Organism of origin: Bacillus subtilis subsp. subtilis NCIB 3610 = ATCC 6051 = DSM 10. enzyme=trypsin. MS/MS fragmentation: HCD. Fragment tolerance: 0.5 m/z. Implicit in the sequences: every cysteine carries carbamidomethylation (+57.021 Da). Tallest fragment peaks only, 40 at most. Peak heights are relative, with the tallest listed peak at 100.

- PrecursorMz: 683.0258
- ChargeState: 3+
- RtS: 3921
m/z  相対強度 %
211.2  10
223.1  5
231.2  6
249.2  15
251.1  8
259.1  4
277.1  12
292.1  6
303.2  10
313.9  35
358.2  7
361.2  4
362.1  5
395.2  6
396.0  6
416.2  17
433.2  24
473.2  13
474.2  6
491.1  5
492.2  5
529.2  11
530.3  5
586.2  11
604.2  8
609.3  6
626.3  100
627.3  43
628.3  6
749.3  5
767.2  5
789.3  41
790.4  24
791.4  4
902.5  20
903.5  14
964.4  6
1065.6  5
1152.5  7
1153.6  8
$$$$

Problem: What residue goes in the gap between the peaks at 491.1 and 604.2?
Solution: The interval measures 113.1 and matches leucine or isoleucine (L/I), residue mass 113.1.

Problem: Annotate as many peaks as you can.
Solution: 249.2: a2, 259.1: b2-H2O, 277.1: b2, 303.2: y3, 313.9: y6++, 358.2: b3-H2O, 395.2: y7++, 416.2: y4, 473.2: b4-H2O, 491.1: b4, 529.2: y5, 530.3: y5 13C, 586.2: b5-H2O, 604.2: b5, 609.3: y6-NH3, 626.3: y6, 627.3: y6 13C, 749.3: b6-H2O, 767.2: b6, 789.3: y7, 790.4: y7 13C, 902.5: y8, 903.5: y8 13C, 964.4: b8-H2O, 1065.6: y9, 1152.5: y10

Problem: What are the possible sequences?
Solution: EFVDLYQSYLYPLLGAR, probability 0.99

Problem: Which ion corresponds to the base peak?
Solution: The peak at m/z 626.3 comes from y6, that is, the last 6 residues (PLLGAR), charge 1+.

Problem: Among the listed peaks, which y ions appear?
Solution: y3, y4, y5, y6, y7, y8, y9 and y10.

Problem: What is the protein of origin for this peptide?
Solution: Uncharacterized protein YxbB (yxbB, P46326), residues 12 to 28.